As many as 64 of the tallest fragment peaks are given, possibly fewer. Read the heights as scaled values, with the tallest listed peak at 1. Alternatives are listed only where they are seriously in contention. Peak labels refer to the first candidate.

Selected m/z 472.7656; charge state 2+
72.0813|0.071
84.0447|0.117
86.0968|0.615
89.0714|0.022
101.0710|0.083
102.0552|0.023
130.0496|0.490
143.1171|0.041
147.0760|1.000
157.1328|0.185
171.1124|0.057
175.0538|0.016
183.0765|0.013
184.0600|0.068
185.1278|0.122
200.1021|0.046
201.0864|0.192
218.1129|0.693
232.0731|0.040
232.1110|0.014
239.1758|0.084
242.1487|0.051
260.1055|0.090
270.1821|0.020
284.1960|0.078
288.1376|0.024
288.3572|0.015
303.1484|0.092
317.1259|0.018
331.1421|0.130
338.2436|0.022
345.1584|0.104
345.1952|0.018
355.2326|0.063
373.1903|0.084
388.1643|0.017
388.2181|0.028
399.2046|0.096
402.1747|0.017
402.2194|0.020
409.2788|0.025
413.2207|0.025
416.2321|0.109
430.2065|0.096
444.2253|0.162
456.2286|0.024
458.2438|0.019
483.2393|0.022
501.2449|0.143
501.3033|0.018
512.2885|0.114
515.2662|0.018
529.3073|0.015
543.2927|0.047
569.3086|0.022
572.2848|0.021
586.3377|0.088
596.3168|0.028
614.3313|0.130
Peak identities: 147.0760 -> y1 +Q, 218.1129 -> y2 +A, 388.2181 -> y4 +GI, 501.3033 -> y5 +I, 185.1278 -> b2 +LA, 288.1376 -> b3 +C, 345.1584 -> b4 +G, 444.2253 -> b5 +V, 614.3313 -> b7 +IG, 130.0496 -> y1-NH3, 200.1021 -> y2-H2O, 201.0864 -> y2-NH3, 596.3168 -> b7-H2O, 157.1328 -> a2, 416.2321 -> a5, 586.3377 -> a7, 143.1171 -> internal IG-CO, 171.1124 -> internal IG, 175.0538 -> internal AC, 232.0731 -> internal ACG, 242.1487 -> internal GIA, 260.1055 -> internal CGV, 270.1821 -> internal GVI, 284.1960 -> internal IGI, 331.1421 -> internal ACGV, 355.2326 -> internal IGIA, 373.1903 -> internal CGVI, 72.0813 -> V immonium, 84.0447 -> Q-NH3 immonium, 86.0968 -> L/I immonium, 101.0710 -> Q immonium
Peptide: LACGVIGIAQ
Confidence in the match: very strong
Other possibilities: n/a
Formula: C41H73N11O12S
Precursor mass error: +0.6 ppm
Cleavages seen: 8 of 9
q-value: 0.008
Observed mass: 943.517 Da
Order not fixed by the main ion series: L1-A2

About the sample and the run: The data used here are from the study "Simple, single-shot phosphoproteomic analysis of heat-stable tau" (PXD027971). Species in the dataset: Macaca mulatta and Rattus norvegicus. Proteins were subjected to digestion with trypsin. The mass spectrometer used for acquisition was Q Exactive.